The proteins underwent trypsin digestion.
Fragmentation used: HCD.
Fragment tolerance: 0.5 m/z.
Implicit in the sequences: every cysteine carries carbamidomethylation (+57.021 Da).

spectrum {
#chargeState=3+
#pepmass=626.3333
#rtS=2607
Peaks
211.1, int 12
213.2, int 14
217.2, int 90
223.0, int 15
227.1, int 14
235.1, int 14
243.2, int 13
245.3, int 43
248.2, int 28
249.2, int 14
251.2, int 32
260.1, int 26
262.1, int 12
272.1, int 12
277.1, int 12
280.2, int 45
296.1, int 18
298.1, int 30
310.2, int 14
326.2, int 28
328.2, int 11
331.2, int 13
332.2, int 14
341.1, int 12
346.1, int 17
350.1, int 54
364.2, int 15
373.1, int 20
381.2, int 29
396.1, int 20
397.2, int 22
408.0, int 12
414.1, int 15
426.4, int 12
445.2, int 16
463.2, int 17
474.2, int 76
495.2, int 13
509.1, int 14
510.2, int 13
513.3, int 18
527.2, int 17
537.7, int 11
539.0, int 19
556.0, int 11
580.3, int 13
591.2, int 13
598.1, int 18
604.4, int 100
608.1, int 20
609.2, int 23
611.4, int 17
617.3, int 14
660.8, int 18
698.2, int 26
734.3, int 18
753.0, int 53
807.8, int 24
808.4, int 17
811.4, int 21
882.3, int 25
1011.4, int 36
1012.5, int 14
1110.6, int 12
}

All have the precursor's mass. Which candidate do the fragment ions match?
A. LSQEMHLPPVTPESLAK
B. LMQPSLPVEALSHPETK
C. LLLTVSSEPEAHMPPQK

Option B, LMQPSLPVEALSHPETK.

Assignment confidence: 99%
Explained peaks:
ion	m/z
a2	217.2
b2-H2O	227.1
b2	245.3
y2	248.2
y6 2+	350.1
b3	373.1
y4	474.2
y10 2+	556.0
y11 2+	604.4
y5	611.4
y12 2+	660.8
y6	698.2
y14 2+	753.0
y7	811.4
y8 or y16 2+	882.3
y9	1011.4
y9 13C	1012.5
y10	1110.6